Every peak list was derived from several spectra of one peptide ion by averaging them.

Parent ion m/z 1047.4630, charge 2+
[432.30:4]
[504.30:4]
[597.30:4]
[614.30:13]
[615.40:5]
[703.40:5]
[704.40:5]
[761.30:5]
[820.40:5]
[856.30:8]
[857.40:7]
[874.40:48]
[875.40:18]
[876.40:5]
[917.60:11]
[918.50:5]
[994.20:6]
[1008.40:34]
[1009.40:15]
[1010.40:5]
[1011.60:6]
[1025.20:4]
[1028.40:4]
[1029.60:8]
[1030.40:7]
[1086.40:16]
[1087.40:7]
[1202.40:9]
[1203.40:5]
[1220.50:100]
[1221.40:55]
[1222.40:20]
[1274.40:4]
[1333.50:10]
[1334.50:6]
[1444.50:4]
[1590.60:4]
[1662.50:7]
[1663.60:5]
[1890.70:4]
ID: MEKDEQIPDGMC(cam)IDVEGK
Estimated confidence: 0.90
Modified residues: carbamidomethylation on C12; Elemental formula: C85H140N22O33S3; Matched intensity: 77%; Cleavages seen: 8 of 17; Residues whose order the peaks leave open: M1-E2, K3-D4, E5-Q6, P8-D9, G10-M11, C12-D14, V15-E16, G17-K18
Marked peaks:
- 1220.50: y11
- 1221.40: y11+i
- 874.40: b7
- 1008.40: y9
- 875.40: b7+i
- 1086.40: b9
- 1009.40: y9+i
- 917.60: y16^2
- 1333.50: y12
- 1202.40: y11-18
- 856.30: b7-18
- 1087.40: b9+i
- 1662.50: b14
- 1334.50: y12+i
- 1663.60: b14+i
- 820.40: y7
- 761.30: b6
- 1590.60: y14
- 504.30: b4
- 1444.50: y13-17
- 1890.70: b16
- 432.30: y4
- 1274.40: b11

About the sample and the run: Origin (species): Rattus norvegicus. Ions fragmented via CID. Low-resolution MS/MS; allow 0.5 m/z on fragment masses.